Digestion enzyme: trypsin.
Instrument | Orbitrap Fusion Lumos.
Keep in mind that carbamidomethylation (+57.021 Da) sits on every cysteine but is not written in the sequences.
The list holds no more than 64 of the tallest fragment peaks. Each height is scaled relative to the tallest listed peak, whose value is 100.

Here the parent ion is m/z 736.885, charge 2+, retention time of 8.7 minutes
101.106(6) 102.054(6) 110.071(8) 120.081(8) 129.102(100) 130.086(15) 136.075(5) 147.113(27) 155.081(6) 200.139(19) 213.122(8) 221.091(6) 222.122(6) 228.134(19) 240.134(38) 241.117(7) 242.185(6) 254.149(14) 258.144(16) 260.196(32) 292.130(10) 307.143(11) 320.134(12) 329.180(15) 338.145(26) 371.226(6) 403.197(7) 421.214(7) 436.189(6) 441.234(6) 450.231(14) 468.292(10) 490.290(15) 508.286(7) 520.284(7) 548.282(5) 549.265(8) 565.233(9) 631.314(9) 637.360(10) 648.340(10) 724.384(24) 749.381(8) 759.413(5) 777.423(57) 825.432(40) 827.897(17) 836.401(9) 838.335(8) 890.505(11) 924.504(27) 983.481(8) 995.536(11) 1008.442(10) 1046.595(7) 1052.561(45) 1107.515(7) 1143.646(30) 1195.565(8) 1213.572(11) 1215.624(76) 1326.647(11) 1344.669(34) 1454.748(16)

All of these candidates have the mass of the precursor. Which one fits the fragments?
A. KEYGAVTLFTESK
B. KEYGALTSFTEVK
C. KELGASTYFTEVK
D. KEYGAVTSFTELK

Candidate D, KEYGAVTSFTELK.

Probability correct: 0.99
Peak assignments: 101.106 = a1, 102.054 = imm E, 120.081 = imm F, 129.102 = y1-H2O, 130.086 = y1-NH3, 136.075 = imm Y, 147.113 = y1, 221.091 = internal-YG, 228.134 = internal-GAV, 240.134 = b2-H2O, 241.117 = b2-NH3, 242.185 = y2-H2O, 258.144 = b2, 260.196 = y2, 292.130 = internal-YGA, 329.180 = internal-GAVT, 371.226 = y3-H2O, 403.197 = b3-H2O, 421.214 = b3, 490.290 = y4, 549.265 = b5, 631.314 = b6-NH3, 637.360 = y5, 648.340 = b6, 724.384 = y6, 749.381 = b7, 825.432 = y7, 924.504 = y8, 983.481 = b9, 995.536 = y9, 1052.561 = y10, 1195.565 = b11-H2O, 1213.572 = b11, 1215.624 = y11, 1326.647 = b12, 1344.669 = y12